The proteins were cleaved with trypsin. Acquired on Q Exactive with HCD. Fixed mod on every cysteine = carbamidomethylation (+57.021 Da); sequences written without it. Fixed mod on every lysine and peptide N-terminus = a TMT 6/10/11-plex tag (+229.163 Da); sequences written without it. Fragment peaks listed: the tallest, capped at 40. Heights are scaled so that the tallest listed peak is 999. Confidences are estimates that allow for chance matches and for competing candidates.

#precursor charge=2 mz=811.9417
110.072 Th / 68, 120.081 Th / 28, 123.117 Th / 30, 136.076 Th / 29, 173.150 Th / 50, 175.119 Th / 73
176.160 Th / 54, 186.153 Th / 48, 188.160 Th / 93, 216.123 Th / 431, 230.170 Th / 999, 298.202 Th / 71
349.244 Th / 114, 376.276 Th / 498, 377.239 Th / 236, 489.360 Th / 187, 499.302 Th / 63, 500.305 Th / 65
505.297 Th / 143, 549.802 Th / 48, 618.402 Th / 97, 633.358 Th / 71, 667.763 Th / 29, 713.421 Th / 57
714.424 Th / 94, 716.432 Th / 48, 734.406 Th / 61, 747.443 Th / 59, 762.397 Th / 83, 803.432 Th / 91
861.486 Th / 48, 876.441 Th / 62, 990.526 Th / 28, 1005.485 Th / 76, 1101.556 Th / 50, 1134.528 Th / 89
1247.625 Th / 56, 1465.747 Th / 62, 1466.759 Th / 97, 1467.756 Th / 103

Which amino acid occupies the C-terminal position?
K = lysine.

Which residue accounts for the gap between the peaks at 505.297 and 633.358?
gap=128.061; residue=glutamine (Q); residue mass=128.059

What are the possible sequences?
FQQENEELK, probability 0.99

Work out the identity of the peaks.
230.170 = whole tag, 376.276 = y1, 377.239 = b1, 489.360 = y2, 505.297 = b2, 349.244 = a1, 618.402 = y3, 803.432 = precursor-NH3^2+, 1134.528 = b7, 762.397 = b4, 1005.485 = b6, 633.358 = b3, 876.441 = b5, 734.406 = a4, 747.443 = y4, 1101.556 = y7-NH3, 861.486 = y5, 120.081 = Imm-F, 990.526 = y6